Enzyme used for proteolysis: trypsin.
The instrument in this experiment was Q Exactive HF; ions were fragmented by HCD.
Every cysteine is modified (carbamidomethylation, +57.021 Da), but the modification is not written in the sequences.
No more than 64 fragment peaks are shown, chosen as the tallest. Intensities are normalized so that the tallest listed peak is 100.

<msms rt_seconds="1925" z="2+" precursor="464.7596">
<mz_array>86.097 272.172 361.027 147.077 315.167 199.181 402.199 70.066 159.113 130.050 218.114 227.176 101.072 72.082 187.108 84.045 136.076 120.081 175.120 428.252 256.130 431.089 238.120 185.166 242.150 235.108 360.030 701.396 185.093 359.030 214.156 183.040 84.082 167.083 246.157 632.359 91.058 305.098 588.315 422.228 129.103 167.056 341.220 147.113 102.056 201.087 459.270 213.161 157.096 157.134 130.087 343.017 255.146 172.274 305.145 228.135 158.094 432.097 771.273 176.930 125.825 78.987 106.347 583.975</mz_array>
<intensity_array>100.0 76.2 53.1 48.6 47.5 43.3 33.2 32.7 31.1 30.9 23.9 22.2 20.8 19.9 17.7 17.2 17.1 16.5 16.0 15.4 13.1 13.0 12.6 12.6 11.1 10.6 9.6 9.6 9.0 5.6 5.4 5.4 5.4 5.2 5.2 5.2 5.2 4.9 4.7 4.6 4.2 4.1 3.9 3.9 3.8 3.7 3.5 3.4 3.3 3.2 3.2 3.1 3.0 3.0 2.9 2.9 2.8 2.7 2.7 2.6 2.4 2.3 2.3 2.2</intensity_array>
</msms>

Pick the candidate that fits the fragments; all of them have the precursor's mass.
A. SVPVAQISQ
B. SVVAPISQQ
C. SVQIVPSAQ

C, SVQIVPSAQ. Matched b and y ions stand at 2 for A, 2 for B and 7 for C.

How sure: 0.99
Identified fragments:
m/z 70.07: immonium P
m/z 72.08: immonium V
m/z 84.05: immonium Q-NH3
m/z 86.10: immonium L/I
m/z 101.07: immonium Q
m/z 130.05: y1-NH3
m/z 147.08: y1
m/z 157.10: int. PS-CO
m/z 159.11: a2
m/z 167.08: int. PS-H2O
m/z 185.09: int. PS
m/z 185.17: int. IV-CO
m/z 187.11: b2
m/z 201.09: y2-NH3
m/z 213.16: int. IV
m/z 214.16: int. QI-CO
m/z 218.11: y2
m/z 228.14: int. VQ
m/z 238.12: int. PSA-H2O
m/z 242.15: int. QI
m/z 256.13: int. PSA
m/z 305.15: y3
m/z 315.17: b3
m/z 341.22: int. VQI
m/z 402.20: y4
m/z 428.25: b4